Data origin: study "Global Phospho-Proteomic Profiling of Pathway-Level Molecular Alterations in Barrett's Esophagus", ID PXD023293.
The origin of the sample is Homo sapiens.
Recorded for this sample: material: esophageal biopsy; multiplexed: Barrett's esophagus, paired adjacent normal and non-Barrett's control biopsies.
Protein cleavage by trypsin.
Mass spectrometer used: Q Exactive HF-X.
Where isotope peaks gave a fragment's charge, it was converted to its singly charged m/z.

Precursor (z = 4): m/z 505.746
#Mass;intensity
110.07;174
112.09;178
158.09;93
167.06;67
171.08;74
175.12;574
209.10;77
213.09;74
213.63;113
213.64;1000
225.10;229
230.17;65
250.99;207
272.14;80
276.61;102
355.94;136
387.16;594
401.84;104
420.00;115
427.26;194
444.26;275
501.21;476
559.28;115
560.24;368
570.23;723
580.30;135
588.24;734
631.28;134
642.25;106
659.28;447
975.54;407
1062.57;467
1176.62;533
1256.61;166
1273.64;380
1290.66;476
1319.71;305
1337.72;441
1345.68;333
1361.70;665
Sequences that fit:
1. RDDNSAANNSANEK(+229.16)ER - 0.99
Modifications: a TMT 6/10/11-plex tag on K14
Formula: C75[13C]4H131N28[15N]O33
Theoretical neutral mass: 2018.9569 Da
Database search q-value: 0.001
Protein's organism: Homo sapiens
Residues the ladder does not order: R1-D2, A11-E15
Fragment ions:
175.12	y1
975.54	y6
1062.57	y7
1176.62	y8
1290.66	y9
1361.70	y10
272.14	b2
387.16	b3
501.21	b4
588.24	b5
659.28	b6
158.09	y1-NH3
580.30	y8-NH3^2+
1273.64	y9-NH3
570.23	b5-H2O
642.25	b6-NH3
560.24	a5
631.28	a6
112.09	immonium R-NH3
230.17	intact tag